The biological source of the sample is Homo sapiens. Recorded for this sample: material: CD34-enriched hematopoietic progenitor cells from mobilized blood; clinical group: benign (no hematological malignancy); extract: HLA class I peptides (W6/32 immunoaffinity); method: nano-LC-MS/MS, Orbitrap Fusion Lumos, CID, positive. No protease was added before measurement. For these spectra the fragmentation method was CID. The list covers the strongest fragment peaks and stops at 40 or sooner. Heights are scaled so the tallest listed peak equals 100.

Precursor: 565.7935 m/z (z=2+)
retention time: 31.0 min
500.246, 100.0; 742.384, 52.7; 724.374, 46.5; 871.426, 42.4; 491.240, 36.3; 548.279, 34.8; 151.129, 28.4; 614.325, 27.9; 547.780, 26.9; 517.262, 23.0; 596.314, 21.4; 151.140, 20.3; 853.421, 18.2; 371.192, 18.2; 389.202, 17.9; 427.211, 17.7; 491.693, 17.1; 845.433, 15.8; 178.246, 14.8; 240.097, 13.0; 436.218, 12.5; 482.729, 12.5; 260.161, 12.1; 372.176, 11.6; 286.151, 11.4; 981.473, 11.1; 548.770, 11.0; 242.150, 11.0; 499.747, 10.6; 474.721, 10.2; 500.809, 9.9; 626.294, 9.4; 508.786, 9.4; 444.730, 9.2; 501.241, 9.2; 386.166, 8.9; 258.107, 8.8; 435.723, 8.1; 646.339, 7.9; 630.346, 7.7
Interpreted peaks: 260.161 -> y2, 389.202 -> y3, 517.262 -> y4, 630.346 -> y5, 845.433 -> y7, 286.151 -> b2, 501.241 -> b4, 614.325 -> b5, 742.384 -> b6, 871.426 -> b7, 436.218 -> b7(2+), 500.246 -> b8(2+), 242.150 -> y2-H2O, 371.192 -> y3-H2O, 372.176 -> y3-NH3, 596.314 -> b5-H2O, 724.374 -> b6-H2O, 853.421 -> b7-H2O, 427.211 -> b7-H2O(2+), 981.473 -> b8-H2O, 491.240 -> b8-H2O(2+), 240.097 -> int. QE-H2O, 258.107 -> int. QE, 386.166 -> int. QEQ
Peptide candidates:
1) ERSQLQEQL: near certain, 99%
Modifications: none | Theoretical neutral mass: 1129.5728 Da | Mass error: -0.3 ppm | Share of listed intensity explained: 70% | Protein: Rootletin (CROCC, Q5TZA2) | Protein's organism: Homo sapiens | Neutral mass: 1129.572 Da | Order taken from the database: E1-R2, S3-Q4